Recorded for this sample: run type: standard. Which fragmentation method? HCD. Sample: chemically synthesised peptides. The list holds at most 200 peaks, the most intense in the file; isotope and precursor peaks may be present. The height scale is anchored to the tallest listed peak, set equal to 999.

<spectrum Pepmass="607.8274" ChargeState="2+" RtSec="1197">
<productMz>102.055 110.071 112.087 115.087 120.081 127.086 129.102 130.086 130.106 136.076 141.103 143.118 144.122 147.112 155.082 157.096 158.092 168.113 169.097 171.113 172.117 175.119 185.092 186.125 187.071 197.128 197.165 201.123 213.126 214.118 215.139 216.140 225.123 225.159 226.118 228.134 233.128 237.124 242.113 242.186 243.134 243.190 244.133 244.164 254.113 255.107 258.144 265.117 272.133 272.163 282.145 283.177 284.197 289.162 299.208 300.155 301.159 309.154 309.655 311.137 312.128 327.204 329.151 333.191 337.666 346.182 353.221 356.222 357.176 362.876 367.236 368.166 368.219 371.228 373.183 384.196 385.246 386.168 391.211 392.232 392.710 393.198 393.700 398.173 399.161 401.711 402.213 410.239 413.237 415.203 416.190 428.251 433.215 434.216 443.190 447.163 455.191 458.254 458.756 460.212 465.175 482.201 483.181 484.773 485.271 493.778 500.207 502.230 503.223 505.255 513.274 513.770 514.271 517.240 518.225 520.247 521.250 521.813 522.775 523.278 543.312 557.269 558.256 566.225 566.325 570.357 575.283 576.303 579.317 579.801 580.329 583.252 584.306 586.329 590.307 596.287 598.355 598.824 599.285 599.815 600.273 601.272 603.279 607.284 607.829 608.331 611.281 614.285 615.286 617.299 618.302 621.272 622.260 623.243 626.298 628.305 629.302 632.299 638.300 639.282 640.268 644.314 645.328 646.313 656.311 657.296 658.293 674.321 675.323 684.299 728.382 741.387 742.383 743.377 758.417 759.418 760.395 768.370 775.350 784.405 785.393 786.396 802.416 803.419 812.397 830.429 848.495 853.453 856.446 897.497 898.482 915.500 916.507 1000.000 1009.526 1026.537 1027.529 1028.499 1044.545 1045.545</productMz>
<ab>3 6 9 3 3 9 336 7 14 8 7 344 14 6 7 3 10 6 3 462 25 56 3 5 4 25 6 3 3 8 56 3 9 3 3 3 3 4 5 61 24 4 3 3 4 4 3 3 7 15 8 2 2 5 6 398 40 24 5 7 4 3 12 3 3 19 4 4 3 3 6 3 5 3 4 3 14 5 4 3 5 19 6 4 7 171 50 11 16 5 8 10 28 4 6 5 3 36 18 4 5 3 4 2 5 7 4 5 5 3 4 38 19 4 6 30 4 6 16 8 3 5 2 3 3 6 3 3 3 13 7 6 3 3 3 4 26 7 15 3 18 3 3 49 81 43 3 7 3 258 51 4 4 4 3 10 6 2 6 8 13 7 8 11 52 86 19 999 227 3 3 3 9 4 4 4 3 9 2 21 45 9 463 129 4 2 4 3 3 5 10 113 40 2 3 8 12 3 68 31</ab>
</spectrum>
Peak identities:
175.119: y1 +R
289.162: y2 +N
346.182: y3 +G
433.215: y4 +S
520.247: y5 +S
617.299: y6 +P
309.154: y6++
674.321: y7 +G
337.666: y7++
802.416: y8 +K
401.711: y8++
915.500: y9 +I
458.254: y9++
1044.545: y10 +E
522.775: y10++
579.317: y11++ +I
171.113: b2 +GI
300.155: b3 +E
413.237: b4 +I
598.355: b6 +KG
158.092: y1-NH3
272.133: y2-NH3
415.203: y4-H2O
416.190: y4-NH3
503.223: y5-NH3
599.285: y6-H2O
600.273: y6-NH3
656.311: y7-H2O
657.296: y7-NH3
784.405: y8-H2O
785.393: y8-NH3
392.710: y8-H2O++
393.198: y8-NH3++
897.497: y9-H2O
1026.537: y10-H2O
513.770: y10-H2O++
282.145: b3-H2O
143.118: a2
272.163: a3
385.246: a4
570.357: a6
598.824: precursor-H2O++
607.829: precursor++
127.086: int(GP-CO)
155.082: int(GP)
157.096: int(PS-CO)
185.092: int(PS)
186.125: int(KG)
215.139: int(IE-CO)
225.123: int(IE-H2O)
242.113: int(GPS)
242.186: int(IK)
243.134: int(IE)
283.177: int(KGP)
299.208: int(IKG)
371.228: int(EIK)
428.251: int(EIKG)
443.190: int(PSSGN)
102.055: E immonium
112.087: R-NH3 immonium
144.122: a2 13C
172.117: b2 13C
216.140: int(IE-CO) 13C
243.190: int(IK) 13C
301.159: b3 13C
309.655: y6++ 13C
393.700: y8-NH3++ 13C
402.213: y8++ 13C
434.216: y4 13C
458.756: y9++ 13C
514.271: y10-H2O++ 13C
521.250: y5 13C
523.278: y10++ 13C
601.272: y6-NH3 13C
608.331: precursor++ 13C
618.302: y6 13C
675.323: y7 13C
786.396: y8-NH3 13C
803.419: y8 13C
916.507: y9 13C
1045.545: y10 13C
First choice: GIEIKGPSSGNR - 99%
Calculated mass: 1213.6415 Da
Precursor mass error: -1.0 ppm
Bond coverage: 11 of 11